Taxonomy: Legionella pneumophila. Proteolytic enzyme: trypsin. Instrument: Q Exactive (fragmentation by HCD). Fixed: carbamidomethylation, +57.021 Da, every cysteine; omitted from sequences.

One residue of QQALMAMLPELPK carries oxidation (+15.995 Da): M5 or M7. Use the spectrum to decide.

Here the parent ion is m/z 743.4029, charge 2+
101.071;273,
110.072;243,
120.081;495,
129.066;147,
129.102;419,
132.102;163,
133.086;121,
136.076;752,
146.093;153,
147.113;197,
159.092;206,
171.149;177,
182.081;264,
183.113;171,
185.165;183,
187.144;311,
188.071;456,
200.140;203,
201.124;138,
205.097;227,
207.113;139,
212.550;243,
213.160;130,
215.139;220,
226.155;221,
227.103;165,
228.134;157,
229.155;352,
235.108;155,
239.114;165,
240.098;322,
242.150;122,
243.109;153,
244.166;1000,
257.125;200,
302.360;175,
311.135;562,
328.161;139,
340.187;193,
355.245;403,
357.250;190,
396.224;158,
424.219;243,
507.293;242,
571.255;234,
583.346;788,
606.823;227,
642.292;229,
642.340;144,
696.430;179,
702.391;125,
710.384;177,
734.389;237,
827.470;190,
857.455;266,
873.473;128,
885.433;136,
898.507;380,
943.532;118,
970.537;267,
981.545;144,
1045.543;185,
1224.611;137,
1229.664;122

The ion evidence from y7 at 827.470 and y8 at 898.507 matches a modified M5 and not a modification on M7. Position of the modification: M5. Written out: QQALM[+15.9949]AMLPELPK.

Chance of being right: 90%
Explained peaks: a1 101.071, y1-18 129.102, y1 147.113, y2-18 226.155, PE internal 227.103, b2-18 239.114, b2-17 240.098, y2 244.166, b2 257.125, b3-17 311.135, b3 328.161, LPE internal 340.187, y3 357.250, b4-17 424.219, b5-17 571.255, y5 583.346, y11-17(2+) 606.823, b6-17 642.292, y6 696.430, parent-18(2+) 734.389, y7 827.470, b8-18 885.433, y8 898.507, y9-64 981.545, y9 1045.543, b11-18 1224.611, y11 1229.664